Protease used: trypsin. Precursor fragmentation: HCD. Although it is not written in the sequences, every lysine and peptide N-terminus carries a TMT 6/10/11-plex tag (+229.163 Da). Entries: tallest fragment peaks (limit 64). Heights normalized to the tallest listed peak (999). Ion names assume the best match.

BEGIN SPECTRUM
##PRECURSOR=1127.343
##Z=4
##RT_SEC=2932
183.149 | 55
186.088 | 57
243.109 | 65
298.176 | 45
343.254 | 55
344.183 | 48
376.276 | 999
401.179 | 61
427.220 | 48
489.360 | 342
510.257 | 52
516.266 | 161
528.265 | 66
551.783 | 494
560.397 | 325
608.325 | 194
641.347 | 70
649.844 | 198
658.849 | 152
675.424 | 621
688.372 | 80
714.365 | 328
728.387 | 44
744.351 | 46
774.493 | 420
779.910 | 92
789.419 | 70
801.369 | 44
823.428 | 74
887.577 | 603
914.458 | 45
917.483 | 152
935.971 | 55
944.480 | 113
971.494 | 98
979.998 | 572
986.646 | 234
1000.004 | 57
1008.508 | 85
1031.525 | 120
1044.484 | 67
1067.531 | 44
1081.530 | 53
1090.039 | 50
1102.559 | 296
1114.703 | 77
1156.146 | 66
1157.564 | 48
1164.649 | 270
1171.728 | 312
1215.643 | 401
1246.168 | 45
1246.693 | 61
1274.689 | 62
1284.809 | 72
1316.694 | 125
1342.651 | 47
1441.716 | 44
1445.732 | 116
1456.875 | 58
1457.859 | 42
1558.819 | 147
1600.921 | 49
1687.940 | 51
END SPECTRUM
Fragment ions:
186.09: int. NA
243.11: int. QN
298.18: int. PIS
343.25: b1
344.18: int. LTE
376.28: y1
401.18: int. SQNA
427.22: int. PISE
489.36: y2
528.27: int. PISET
560.40: y3
641.35: int. PISETL
675.42: y4
688.37: b4
774.49: y5
789.42: b5
887.58: y6
917.48: b6
986.65: y7
1031.53: b7
1102.56: b8
1114.70: y8
1164.65: y21²⁺
1171.73: y9
1215.64: b9
1246.17: y22²⁺
1274.69: y23²⁺
1284.81: y10
1316.69: b10
1445.73: b11
1558.82: b12
1600.92: y14
1687.94: y15
Potential peptides:
  ISEETQNALTELSQNAGYPISETLSGSGDLGQVLVDAIK	90%
Modifications: only the fixed ones; Explained intensity: 65%; Bonds covered: 25 of 38; Precursor neutral mass: 4505.343 Da; Order not shown by the fragments: S2-E4, S13-A16, P19-L24, G26-D29